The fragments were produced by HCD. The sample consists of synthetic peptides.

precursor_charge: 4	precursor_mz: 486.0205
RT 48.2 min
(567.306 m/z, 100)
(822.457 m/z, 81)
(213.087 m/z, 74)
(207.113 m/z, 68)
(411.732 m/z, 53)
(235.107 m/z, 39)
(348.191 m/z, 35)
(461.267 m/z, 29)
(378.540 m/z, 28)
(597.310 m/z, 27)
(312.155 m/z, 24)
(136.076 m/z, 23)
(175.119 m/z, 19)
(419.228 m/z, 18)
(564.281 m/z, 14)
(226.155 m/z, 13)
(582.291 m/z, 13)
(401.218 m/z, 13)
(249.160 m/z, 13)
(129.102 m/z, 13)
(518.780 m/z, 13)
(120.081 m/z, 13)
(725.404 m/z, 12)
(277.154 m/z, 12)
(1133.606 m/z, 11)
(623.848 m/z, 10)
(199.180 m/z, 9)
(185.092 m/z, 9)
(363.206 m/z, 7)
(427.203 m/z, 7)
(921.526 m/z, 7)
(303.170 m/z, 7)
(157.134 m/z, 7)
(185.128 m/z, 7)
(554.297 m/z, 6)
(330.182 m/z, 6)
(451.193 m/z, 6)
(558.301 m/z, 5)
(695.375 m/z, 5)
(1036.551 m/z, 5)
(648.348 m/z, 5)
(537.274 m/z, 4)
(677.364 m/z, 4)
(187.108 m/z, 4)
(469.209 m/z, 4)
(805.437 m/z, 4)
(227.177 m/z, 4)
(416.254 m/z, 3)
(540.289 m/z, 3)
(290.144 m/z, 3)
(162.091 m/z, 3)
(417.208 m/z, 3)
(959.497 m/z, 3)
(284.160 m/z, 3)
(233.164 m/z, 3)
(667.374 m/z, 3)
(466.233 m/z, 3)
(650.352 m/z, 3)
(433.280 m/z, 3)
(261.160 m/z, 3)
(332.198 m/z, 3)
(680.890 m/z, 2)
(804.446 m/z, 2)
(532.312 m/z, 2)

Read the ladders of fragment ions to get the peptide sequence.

The neutral mass is 1940.053 Da for the 4+ precursor at m/z 486.0205.

y ions, from the C-terminus, starting at water plus a proton (19.018):
y1 175.119: +156.101 = R
y2 290.144: +115.025 = D
y3 427.203: +137.059 = H
y4 540.289: +113.086 = L/I
y5 597.310: +57.021 = G
y6 725.404: +128.094 = K
y7 822.457: +97.053 = P
y8 921.526: +99.069 = V
y9 1036.551: +115.025 = D
y10 1133.606: +97.055 = P
Remainder from the last y ion to MH+: 807.45 = a gap (residues unknown)

b ladder as read from the N-terminus, with a proton (1.007) as the base:
b2 235.107: +234.100 = tentatively A + Y, or F + S, or H + P, order unknown
b3 348.191: +113.084 = L/I
b4 419.228: +71.037 = A
b5 582.291: +163.063 = Y
b6 695.375: +113.084 = L/I

Across the two ladders, b 695.375 to the complement of y 1133.606: 113.09 = L/I

These singly charged ions give only part of the sequence: <gap 234.100>LAYLLPDVPKGLHDR. Leu and Ile weigh the same, so both are written L.

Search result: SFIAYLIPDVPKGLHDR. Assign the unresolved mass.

234.100 Da is SF, whose residues add up to 234.100.
Calculated mass 1940.052 Da; observed 1940.053 Da.

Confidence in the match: secure, 99%
Peak identities: 567.31 y10^2, 822.46 y7, 213.09 int(PD), 207.11 a2, 411.73 y7^2, 235.11 b2, 348.19 b3, 461.27 y8^2, 378.54 y10^3, 597.31 y5, 312.16 int(PDV), 136.08 imm Y, 175.12 y1, 419.23 b4, 564.28 b5-H2O, 226.16 int(PK), 582.29 b5, 401.22 b4-H2O, 249.16 int(YL-CO), 518.78 y9^2, 120.08 imm F, 725.40 y6, 277.15 int(YL), 1133.61 y10, 623.85 y11^2, 199.18 int(LI-CO), 185.09 int(PD-CO), 363.21 y6^2, 427.20 y3, 921.53 y8, 157.13 int(IA-CO), 185.13 int(IA), 554.30 a5, 330.18 b3-H2O, 558.30 y10-H2O^2, 695.38 b6, 1036.55 y9, 648.35 int(PKGLHD), 677.36 b6-H2O, 805.44 y7-NH3, 227.18 int(LI), 540.29 y4, 290.14 y2, 233.16 int(FI-CO), 261.16 int(FI), 332.20 int(FIA), 804.45 y7-H2O